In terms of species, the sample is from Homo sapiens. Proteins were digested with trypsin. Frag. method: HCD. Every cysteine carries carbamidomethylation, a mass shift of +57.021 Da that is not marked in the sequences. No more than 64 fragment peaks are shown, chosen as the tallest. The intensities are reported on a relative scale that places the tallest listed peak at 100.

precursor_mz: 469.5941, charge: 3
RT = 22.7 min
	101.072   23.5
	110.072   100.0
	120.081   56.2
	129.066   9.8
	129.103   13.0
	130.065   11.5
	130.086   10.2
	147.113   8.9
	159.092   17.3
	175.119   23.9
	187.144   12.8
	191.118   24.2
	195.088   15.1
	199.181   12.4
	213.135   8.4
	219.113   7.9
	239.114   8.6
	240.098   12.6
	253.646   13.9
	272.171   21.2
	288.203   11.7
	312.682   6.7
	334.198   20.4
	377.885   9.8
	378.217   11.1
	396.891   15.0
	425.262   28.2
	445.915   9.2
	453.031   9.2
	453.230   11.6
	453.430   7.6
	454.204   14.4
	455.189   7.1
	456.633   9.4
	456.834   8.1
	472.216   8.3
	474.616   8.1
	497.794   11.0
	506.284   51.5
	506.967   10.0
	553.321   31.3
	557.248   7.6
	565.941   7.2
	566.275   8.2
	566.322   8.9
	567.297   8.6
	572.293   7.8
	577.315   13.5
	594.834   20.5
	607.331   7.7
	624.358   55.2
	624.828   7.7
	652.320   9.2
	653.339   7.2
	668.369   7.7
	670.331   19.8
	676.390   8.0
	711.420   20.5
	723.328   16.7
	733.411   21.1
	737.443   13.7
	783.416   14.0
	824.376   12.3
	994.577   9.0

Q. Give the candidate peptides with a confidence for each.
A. AFGHGSLLAQHLR
Assignment confidence: firm, 99%
Also possible: n/a

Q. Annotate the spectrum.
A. [(110.072, "immonium H"), (120.081, "immonium F"), (624.358, "y5"), (553.321, "y4"), (425.262, "y3"), (191.118, "a2"), (175.119, "y1"), (101.072, "immonium Q"), (594.834, "y11++"), (670.331, "b7"), (195.088, "internal GH"), (396.891, "y11+++"), (783.416, "b8"), (737.443, "y6"), (288.203, "y2"), (378.217, "y10+++ isotope"), (497.794, "y9++"), (377.885, "y10+++"), (652.320, "b7-H2O"), (445.915, "y12+++"), (994.577, "y9"), (566.322, "y10++"), (213.135, "y3++"), (219.113, "b2"), (607.331, "y5-NH3"), (668.369, "y12++"), (557.248, "b6"), (312.682, "y5++")]